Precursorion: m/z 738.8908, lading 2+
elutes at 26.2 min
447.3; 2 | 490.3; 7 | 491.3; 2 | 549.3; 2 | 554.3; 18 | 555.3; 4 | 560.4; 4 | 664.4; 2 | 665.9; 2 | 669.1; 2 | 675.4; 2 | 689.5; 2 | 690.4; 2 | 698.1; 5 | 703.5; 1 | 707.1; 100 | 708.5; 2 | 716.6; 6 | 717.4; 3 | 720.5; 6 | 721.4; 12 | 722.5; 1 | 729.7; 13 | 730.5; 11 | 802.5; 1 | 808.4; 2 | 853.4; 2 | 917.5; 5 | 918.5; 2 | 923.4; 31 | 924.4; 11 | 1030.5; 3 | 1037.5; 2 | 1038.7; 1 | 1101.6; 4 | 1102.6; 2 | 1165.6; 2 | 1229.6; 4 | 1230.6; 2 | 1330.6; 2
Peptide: LREM(ox)ELELAQTK
Match probability: 90%
Precursor error: +1.1 ppm
Matched intensity: 15%
Bond coverage: 6 of 11
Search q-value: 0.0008
Ions assigned:
ion	m/z
p-H2O++	729.7
b7	917.5
b9	1101.6
b10	1229.6
y5	560.4
b8	1030.5
b11++	665.9
y6	689.5
b10 isotope	1230.6
b9 isotope	1102.6
b7 isotope	918.5

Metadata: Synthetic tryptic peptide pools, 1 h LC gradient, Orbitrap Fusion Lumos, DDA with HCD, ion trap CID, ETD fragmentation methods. Experimental condition: run type: standard; material: synthetic tryptic peptide pool. Fragmentation was done with CID. Expect fragment mass errors of up to 0.5 m/z. No biological sample was used; the peptides were synthesised.